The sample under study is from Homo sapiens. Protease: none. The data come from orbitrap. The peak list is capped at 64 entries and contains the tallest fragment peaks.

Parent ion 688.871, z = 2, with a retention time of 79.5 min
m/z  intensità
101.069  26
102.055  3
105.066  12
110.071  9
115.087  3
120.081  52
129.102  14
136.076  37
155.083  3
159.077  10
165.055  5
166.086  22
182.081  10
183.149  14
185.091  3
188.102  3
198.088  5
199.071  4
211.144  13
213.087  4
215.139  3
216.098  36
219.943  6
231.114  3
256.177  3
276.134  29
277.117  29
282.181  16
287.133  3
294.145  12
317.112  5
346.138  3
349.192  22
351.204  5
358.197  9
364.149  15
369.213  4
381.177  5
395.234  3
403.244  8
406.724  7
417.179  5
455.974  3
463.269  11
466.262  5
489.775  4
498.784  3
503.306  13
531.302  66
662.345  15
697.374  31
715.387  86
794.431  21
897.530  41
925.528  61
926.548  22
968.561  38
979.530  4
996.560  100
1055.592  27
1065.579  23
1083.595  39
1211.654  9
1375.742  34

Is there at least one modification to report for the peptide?
None.

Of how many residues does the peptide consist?
12 amino acid residues.

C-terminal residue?
Residue: phenylalanine (F).

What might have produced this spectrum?
RVFQPSPLASQF 99%

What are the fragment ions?
166.086 y1; 294.145 y2; 381.177 y3; 662.345 y6; 256.177 b2; 403.244 b3; 531.302 b4; 715.387 b6; 358.197 b6^2; 406.724 b7^2; 925.528 b8; 463.269 b8^2; 996.560 b9; 498.784 b9^2; 1083.595 b10; 1211.654 b11; 276.134 y2-H2O; 277.117 y2-NH3; 364.149 y3-NH3; 697.374 b6-H2O; 349.192 b6-H2O^2; 794.431 b7-H2O; 979.530 b9-NH3; 489.775 b9-H2O^2; 1065.579 b10-H2O; 503.306 a4; 897.530 a8; 968.561 a9; 1055.592 a10; 159.077 int AS; 183.149 int PL-CO; 185.091 int PS; 188.102 int SQ-CO; 198.088 int SQ-H2O; 211.144 int PL; 216.098 int SQ; 282.181 int PLA; 287.133 int ASQ; 369.213 int SPLA; 466.262 int PSPLA; 101.069 imm. Q; 120.081 imm. F

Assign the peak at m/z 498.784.
The m/z 498.784 peak is b9^2, meaning the first 9 residues (RVFQPSPLA), charge 2+.

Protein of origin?
UBX domain-containing protein 6 (UBXN6, Q9BZV1), residues 275 to 286.